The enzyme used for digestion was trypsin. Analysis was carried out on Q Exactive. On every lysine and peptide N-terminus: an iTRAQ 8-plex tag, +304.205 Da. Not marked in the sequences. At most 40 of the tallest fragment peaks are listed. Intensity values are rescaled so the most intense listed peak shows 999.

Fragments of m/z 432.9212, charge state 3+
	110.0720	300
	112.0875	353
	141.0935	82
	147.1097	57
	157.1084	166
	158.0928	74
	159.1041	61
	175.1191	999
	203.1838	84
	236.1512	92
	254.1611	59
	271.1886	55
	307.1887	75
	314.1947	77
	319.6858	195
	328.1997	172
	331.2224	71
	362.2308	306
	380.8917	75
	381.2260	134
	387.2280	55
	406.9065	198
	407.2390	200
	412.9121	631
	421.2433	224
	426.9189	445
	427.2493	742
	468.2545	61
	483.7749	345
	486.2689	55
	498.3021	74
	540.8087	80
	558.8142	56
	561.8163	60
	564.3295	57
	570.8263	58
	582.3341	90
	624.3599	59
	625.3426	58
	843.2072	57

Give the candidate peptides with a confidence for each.
GHRPVDRR
Probability: 0.90

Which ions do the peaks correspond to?
175.12: y1+
331.22: y2+
362.23: b1+
328.20: b3++
483.77: b6++
561.82: b7++
157.11: y1-H2O+
158.09: y1-NH3+
314.19: y2-NH3+
624.36: y5-H2O+
625.34: y5-NH3+
319.69: b3-NH3++
426.92: p-H2O+++
427.25: p-NH3+++
254.16: internal RP
468.25: internal RPVD
110.07: immonium H
112.09: immonium R-NH3

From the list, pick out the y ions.
y1 and y2.

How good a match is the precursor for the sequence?
Calculated m/z: 432.9232; error: -4.6 ppm.

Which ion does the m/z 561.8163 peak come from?
m/z 561.8163 is labelled b7++, which refers to the first 7 residues (GHRPVDR), charge 2+.

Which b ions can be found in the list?
b1, b3, b6 and b7.